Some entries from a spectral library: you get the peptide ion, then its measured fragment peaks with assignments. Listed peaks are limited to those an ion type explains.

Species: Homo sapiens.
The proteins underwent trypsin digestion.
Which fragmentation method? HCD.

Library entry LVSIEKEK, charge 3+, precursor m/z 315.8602
• m/z:129.103 int:45.6 ann:y1-18
• m/z:130.087 int:11.3 ann:y1-17
• m/z:147.113 int:16.5 ann:y1
• m/z:185.165 int:54.6 ann:a2
• m/z:213.160 int:13.1 ann:b2
• m/z:258.145 int:35.4 ann:y2-18
• m/z:276.156 int:27.7 ann:y2
• m/z:323.692 int:13.7 ann:y5^2
• m/z:367.209 int:48.6 ann:y6^2
• m/z:369.178 int:6.8 ann:int(EKE-18)
• m/z:387.191 int:20.7 ann:int(EKE)
• m/z:404.254 int:23.5 ann:y3
• m/z:416.743 int:6.8 ann:y7^2
• m/z:500.269 int:5.3 ann:int(IEKE)
• m/z:515.283 int:35.1 ann:y4-18
• m/z:533.295 int:100.0 ann:y4
• m/z:646.380 int:55.3 ann:y5
• m/z:733.411 int:90.8 ann:y6
Confidence in the match: 0.99